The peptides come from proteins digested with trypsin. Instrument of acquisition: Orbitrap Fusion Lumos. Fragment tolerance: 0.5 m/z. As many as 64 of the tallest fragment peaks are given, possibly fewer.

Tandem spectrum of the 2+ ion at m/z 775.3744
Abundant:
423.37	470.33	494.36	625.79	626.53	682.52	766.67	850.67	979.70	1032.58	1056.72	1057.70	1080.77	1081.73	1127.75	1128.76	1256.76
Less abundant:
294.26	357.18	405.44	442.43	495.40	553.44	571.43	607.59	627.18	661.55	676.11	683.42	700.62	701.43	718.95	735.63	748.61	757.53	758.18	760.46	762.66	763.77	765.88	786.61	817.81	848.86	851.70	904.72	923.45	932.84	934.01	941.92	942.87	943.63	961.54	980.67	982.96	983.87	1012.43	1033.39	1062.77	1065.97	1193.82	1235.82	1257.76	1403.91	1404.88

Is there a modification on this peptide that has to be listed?
Yes, the peptide is modified: acetylation on the N-terminus.

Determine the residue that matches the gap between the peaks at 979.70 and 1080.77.
The two peaks differ by 101.07; this matches threonine (T), residue mass 101.05.

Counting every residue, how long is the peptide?
13 residues.

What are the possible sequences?
[Acetyl]-ADQLTEDQIAEFK (confidence 99%)

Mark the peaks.
294.26 y2; 405.44 y3-H2O; 423.37 y3; 442.43 a4; 470.33 b4; 494.36 y4; 495.40 y4 iso1; 553.44 b5-H2O; 571.43 b5; 607.59 y5; 661.55 y11(2+); 682.52 b6-H2O; 700.62 b6; 701.43 b6 iso1; 718.95 y12(2+); 735.63 y6; 766.67 p-H2O(2+); 850.67 y7; 851.70 y7 iso1; 943.63 b8; 979.70 y8; 980.67 y8 iso1; 1056.72 b9; 1057.70 b9 iso1; 1062.77 y9-H2O; 1080.77 y9; 1081.73 y9 iso1; 1127.75 b10; 1128.76 b10 iso1; 1193.82 y10; 1256.76 b11; 1257.76 b11 iso1; 1403.91 b12; 1404.88 b12 iso1

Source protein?
EF-hand domain-containing protein (SELMODRAFT_141966, D8QWY9), residues 2 to 14.

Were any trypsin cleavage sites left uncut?
Zero missed sites.